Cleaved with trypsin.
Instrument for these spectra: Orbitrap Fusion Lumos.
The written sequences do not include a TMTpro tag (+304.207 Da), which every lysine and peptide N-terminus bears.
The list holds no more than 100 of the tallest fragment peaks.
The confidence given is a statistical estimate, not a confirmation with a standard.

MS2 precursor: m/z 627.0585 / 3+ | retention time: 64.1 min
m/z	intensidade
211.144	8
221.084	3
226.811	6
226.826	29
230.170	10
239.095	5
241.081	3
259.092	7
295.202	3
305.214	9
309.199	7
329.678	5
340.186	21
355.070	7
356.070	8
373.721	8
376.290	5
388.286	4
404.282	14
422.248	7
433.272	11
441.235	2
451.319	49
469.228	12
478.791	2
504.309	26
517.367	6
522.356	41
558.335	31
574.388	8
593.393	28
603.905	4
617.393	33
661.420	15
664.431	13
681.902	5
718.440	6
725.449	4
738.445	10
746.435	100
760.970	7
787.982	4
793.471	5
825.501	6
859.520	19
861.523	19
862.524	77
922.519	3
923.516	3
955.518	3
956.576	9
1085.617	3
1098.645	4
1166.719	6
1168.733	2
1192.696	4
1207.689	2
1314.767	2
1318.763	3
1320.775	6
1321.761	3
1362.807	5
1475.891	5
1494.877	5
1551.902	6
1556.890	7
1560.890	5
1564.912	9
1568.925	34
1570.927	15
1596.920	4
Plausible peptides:
- VLGLSKDQALAR - fairly confident
Molecular formula: C71[13C]14H149N19[15N]4O23
Calculated mass: 1878.1548 Da
Intensity explained: 15%
Observed mass: 1878.154 Da
Identified fragments: [(305.21, "tag ion"), (376.29, "a1"), (404.28, "b1"), (517.37, "b2"), (558.34, "y5"), (574.39, "b3"), (603.91, "b6++"), (661.42, "b7++"), (681.90, "y10++"), (725.45, "b8++"), (738.45, "y11++"), (760.97, "b9++"), (1192.70, "y8"), (1362.81, "y10"), (1475.89, "y11")]